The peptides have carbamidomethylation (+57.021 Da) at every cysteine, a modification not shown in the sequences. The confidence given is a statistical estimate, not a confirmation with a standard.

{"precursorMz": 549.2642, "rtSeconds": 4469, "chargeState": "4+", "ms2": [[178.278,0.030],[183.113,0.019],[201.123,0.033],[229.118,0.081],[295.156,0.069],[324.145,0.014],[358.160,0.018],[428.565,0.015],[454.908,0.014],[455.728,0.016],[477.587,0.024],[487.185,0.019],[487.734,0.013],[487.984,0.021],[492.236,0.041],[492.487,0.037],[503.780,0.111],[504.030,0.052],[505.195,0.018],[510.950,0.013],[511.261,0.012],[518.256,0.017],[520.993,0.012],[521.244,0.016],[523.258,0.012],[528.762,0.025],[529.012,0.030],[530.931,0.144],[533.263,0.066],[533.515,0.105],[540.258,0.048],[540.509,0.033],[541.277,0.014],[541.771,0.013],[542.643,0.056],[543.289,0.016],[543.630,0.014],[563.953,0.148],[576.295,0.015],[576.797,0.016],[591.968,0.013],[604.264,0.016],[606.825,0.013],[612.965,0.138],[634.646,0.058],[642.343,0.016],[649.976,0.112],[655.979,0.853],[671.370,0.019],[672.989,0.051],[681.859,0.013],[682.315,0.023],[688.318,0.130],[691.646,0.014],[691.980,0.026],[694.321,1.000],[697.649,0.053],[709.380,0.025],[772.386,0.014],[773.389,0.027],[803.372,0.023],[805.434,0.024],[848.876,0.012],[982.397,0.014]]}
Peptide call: IDEM(ox)VCFALPQREERER
Conf.: firm
Calculated mass: 2193.0307 Da
Precursor error: -1.4 ppm
Cleavages seen: 9 of 16
From protein: ATPase family AAA domain-containing protein 3A (Atad3a, Q925I1)
Location: 466-482
Taxon: Mus musculus
Precursor neutral mass: 2193.028 Da
Matched peaks: 201.12 = a2, 229.12 = b2, 295.16 = y4²⁺, 358.16 = b3, 428.57 = y10³⁺, 477.59 = y11³⁺, 487.19 = b4-H2O, 492.24 = y15⁴⁺, 492.49 = y15⁴⁺ iso1, 505.20 = b4, 511.26 = PQRE internal, 520.99 = y16⁴⁺, 521.24 = y16⁴⁺ iso1, 530.93 = y12³⁺, 533.26 = p-CH4SO⁴⁺, 533.52 = p-CH4SO⁴⁺ iso1, 541.28 = y8-H2O²⁺, 541.77 = y8-NH3²⁺, 563.95 = y13³⁺, 604.26 = b5, 606.83 = y9²⁺, 612.97 = y14³⁺, 642.34 = y10²⁺, 655.98 = y15³⁺, 694.32 = y16³⁺, 803.37 = b13²⁺, 982.40 = b8

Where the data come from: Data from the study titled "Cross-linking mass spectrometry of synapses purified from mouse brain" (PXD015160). In terms of species, the sample is from Mus musculus. The sample: material: hippocampal synaptosomes; treatment: DSSO cross-linking. Digest: trypsin. Mass spectrometer LTQ Orbitrap, fragmentation CID.